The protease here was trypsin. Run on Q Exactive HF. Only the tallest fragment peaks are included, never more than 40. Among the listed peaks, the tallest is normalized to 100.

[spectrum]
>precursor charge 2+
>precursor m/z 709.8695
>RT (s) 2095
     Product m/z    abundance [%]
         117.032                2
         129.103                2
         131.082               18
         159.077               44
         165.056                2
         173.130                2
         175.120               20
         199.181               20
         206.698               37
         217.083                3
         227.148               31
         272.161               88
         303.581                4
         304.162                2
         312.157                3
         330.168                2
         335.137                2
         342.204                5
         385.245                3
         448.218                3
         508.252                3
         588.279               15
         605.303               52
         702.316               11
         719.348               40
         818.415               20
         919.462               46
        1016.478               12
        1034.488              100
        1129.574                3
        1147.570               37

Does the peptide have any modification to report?
Negative.

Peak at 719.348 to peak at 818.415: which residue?
The step is 99.067; valine (V) has residue mass 99.068 and matches it.

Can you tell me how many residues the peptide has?
Length: 13 residues.

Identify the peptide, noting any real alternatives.
SALIDTVNPGFER (confidence 99%)

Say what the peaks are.
mz,ion
1034.488,y9
272.161,b3
605.303,y5
919.462,y8
159.077,b2
719.348,y6
1147.570,y10
175.120,y1
818.415,y7
131.082,a2
588.279,y5-NH3
1016.478,y9-H2O
702.316,y6-NH3
342.204,int. LID
508.252,y4
1129.574,y10-H2O
312.157,int. IDT-H2O
217.083,int. DT
385.245,b4
304.162,y2
330.168,int. IDT

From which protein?
MBL fold hydrolase (PFDSM3638_03460, A0A5C0XNM5), residues 46 to 58.

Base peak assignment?
m/z 1034.488 is due to y9, that is, the last 9 residues (DTVNPGFER), charge 1+.

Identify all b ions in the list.
b2, b3 and b4.